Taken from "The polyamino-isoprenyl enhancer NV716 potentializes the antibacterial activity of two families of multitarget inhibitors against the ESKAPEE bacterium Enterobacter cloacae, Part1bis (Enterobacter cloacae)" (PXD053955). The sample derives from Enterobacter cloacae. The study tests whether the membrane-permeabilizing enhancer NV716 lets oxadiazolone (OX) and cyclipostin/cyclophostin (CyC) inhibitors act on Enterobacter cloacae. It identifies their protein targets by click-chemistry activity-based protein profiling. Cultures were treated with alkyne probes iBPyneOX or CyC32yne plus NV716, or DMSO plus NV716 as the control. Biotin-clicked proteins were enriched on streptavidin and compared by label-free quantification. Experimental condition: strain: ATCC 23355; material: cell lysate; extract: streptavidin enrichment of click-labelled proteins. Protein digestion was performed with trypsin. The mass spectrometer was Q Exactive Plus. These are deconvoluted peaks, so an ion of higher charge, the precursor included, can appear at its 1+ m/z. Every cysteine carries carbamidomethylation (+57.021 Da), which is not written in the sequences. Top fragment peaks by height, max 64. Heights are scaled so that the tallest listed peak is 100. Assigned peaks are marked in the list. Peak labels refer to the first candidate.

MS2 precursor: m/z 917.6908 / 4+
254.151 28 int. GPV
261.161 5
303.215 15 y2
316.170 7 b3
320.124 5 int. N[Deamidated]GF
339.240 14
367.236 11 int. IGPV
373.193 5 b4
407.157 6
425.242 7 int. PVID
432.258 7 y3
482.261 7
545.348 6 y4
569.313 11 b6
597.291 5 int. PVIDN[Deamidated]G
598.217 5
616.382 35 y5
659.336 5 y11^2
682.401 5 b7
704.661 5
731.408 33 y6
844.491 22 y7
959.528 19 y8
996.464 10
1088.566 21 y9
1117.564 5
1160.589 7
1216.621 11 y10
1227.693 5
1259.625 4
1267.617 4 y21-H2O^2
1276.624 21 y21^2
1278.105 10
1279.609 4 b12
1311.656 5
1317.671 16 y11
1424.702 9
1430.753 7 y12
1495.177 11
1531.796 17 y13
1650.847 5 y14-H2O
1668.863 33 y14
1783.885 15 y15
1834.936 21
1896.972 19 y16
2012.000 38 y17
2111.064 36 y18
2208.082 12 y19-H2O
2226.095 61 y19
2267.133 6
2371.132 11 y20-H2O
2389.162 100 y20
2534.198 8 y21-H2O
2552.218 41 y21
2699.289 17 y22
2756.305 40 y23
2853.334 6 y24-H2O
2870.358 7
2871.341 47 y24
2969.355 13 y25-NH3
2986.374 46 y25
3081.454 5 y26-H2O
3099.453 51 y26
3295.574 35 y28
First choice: MAIGPVIDN[Deamidated]GFYYDVDLDHTLTQEDIDALEKR
Assignment confidence: strong, 95%
Competing matches: none in contention
Formula: C162H247N39O56S; Theoretical neutral mass: 3666.7400 Da; Observed mass: 3666.734 Da; Order not shown by the fragments: M1-I3, P5-V6, K31-R32